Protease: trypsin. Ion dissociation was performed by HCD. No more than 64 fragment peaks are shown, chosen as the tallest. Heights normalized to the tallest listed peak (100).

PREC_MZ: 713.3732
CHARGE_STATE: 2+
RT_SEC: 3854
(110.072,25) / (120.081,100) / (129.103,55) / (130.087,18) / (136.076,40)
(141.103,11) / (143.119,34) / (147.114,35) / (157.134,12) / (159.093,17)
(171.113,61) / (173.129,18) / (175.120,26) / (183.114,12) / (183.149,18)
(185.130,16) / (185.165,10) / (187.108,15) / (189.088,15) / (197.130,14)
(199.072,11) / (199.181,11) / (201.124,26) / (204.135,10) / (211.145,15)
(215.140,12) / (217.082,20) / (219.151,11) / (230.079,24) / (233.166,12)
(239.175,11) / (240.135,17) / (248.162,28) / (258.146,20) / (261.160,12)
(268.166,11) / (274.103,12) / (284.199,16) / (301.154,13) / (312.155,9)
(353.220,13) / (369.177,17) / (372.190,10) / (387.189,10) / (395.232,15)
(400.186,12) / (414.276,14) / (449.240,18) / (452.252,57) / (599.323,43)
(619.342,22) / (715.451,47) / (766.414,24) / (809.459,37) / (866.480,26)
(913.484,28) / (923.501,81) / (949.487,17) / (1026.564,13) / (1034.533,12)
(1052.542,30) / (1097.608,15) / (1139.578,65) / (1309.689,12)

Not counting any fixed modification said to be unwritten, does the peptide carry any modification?
The answer is no.

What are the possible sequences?
1. GGDVALFFGLSGTGK - 99%

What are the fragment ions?
120.08 immonium F, 129.10 y1-H2O+, 130.09 y1-NH3+, 147.11 y1+, 187.11 y2-NH3+, 204.14 y2+, 230.08 b3+, 240.14 internal-GLS-H2O, 258.15 internal-GLS, 284.20 internal-VAL, 372.19 a5+, 400.19 b5+, 449.24 y5+, 619.34 y7+, 766.41 y8+, 913.48 y9+, 1026.56 y10+, 1097.61 y11+

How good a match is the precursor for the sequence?
Against the calculated m/z of 713.3723, the error is +1.3 ppm.

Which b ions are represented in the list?
b3 and b5.